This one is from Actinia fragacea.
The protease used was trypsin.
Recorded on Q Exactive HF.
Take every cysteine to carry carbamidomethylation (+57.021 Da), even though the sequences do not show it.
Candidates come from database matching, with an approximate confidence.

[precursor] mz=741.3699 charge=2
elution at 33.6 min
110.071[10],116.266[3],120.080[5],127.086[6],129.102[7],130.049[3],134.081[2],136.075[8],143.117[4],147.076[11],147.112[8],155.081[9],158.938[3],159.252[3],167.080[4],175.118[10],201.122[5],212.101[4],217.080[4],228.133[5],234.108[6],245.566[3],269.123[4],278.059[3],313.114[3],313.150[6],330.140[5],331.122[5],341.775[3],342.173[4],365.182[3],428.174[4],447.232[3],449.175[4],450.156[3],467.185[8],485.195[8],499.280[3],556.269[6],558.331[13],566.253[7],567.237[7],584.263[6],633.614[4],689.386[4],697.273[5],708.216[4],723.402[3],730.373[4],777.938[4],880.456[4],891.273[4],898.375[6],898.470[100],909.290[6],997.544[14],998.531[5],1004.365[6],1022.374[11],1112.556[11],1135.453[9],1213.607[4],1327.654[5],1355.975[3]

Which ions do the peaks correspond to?
175.118 (y1 +R), 558.331 (y6), 730.373 (y8 +GD), 898.470 (y10 +PA), 997.544 (y11 +V), 1112.556 (y12 +D), 1213.607 (y13 +T), 1327.654 (y14 +N), 155.081 (b2 +GP), 269.123 (b3 +N), 485.195 (b5 +TD), 584.263 (b6 +V), 880.456 (y10-H2O), 467.185 (b5-H2O), 566.253 (b6-H2O), 567.237 (b6-NH3), 127.086 (a2), 556.269 (a6), 212.101 (PN internal), 217.080 (TD internal), 313.114 (NTD-H2O internal), 313.150 (PNT internal), 331.122 (NTD internal), 428.174 (PNTD internal)

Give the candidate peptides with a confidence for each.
{"GPNTDVPAGDIGVGGR": "99%"}

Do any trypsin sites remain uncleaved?
Missed cleavages: none.